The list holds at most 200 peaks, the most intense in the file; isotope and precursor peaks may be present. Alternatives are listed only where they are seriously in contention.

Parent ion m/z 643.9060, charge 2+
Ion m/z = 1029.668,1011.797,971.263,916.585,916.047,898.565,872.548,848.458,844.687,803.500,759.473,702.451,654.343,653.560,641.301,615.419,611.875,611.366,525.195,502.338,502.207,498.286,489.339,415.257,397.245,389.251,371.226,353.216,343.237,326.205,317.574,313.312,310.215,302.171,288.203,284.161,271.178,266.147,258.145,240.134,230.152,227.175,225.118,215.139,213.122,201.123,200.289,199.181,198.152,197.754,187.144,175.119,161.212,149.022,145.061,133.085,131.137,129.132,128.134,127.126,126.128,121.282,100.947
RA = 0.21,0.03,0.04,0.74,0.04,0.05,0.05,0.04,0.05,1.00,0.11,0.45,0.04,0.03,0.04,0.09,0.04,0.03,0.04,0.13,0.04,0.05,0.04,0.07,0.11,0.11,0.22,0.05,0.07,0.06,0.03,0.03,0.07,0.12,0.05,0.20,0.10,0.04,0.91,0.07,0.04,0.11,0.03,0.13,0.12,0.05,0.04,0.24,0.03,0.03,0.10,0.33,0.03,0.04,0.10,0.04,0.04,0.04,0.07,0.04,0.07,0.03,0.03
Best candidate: SGLLLTSILTIR
Reliability: 0.99
Could also be: none close
Modified residues: none | Calculated mass: 1285.7969 Da | Error: +0.4 ppm | Bonds covered: 10 of 11 | From protein: Myelin-associated glycoprotein (Mag, P20917) | Residues: 466-477 | Order taken from the database: S1-G2
Annotated peaks: 126.128 [reporter]; 127.126 [reporter]; 128.134 [reporter]; 129.132 [reporter]; 131.137 [reporter]; 145.061 [b2+]; 175.119 [y1+]; 187.144 [internal-LT-CO]; 199.181 [internal-LL-CO]; 201.123 [internal-SI]; 215.139 [internal-LT]; 227.175 [internal-LL]; 230.152 [a3+]; 240.134 [b3-H2O+]; 258.145 [b3+]; 271.178 [y2-NH3+]; 284.161 [internal-LTS-H2O]; 288.203 [y2+]; 302.171 [internal-LTS]; 343.237 [a4+]; 353.216 [b4-H2O+]; 371.226 [b4+]; 389.251 [y3+]; 415.257 [internal-LLTS]; 502.338 [y4+]; 615.419 [y5+]; 702.451 [y6+]; 803.500 [y7+]; 898.565 [b9+]; 916.585 [y8+]; 1029.668 [y9+]

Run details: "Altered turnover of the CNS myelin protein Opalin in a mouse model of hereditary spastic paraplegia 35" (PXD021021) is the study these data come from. The sample was obtained from Mus musculus. The sample: material: brain myelin; mixed conditions: wild type and FA2H knockout at 6, 13 and 17 months. Proteolytic enzyme: trypsin. The instrument used was LTQ Orbitrap Velos. Fragment m/z values are singly charged equivalents where a charge could be assigned, and as recorded otherwise.